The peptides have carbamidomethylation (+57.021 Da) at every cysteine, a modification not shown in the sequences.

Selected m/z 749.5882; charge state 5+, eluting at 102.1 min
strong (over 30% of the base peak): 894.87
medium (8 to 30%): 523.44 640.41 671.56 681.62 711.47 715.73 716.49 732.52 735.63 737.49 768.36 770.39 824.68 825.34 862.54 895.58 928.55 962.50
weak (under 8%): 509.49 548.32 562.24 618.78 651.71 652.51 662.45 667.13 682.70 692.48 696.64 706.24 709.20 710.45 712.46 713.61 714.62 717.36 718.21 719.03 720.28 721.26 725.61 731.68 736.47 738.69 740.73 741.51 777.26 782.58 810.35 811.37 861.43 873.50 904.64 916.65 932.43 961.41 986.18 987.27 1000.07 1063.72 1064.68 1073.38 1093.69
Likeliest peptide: AK[Label:13C(6)15N(2)]ETFYITTPIYYPSGNLHIGHAYSTVAGDVIAR[Label:13C(6)15N(4)]
Certainty: 90%
Modifications: a heavy SILAC label on K2 and a heavy SILAC label on R34
Elemental formula: C160[13C]12H257N37[15N]6O50
Precursor mass error: -1.8 ppm
Explained intensity: 41%
Bond coverage: 7 of 33
Protein's organism: Staphylococcus aureus
Stretches of unproven order: A1-I7, P10-I11, Y12-N17, L18-V27, G29-R34
What each peak is:
| m/z | ion |
|---|---|
| 640.41 | y6 |
| 711.47 | y7 |
| 712.46 | y7 isotope |
| 770.39 | y22+++ or y15++ |
| 824.68 | y23+++ |
| 861.43 | b7 |
| 894.87 | y25+++ |
| 895.58 | y17++ |
| 928.55 | y26+++ |
| 962.50 | b8 |
| 1063.72 | b9 |
| 1064.68 | b9 isotope |

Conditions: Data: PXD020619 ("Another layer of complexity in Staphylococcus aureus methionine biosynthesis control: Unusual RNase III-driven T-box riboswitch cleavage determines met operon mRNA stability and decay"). Taxon: Staphylococcus aureus subsp. aureus str. Newman. The protease here was trypsin. Method used for fragmentation: CID. Fragment m/z values are accurate only to about 0.5.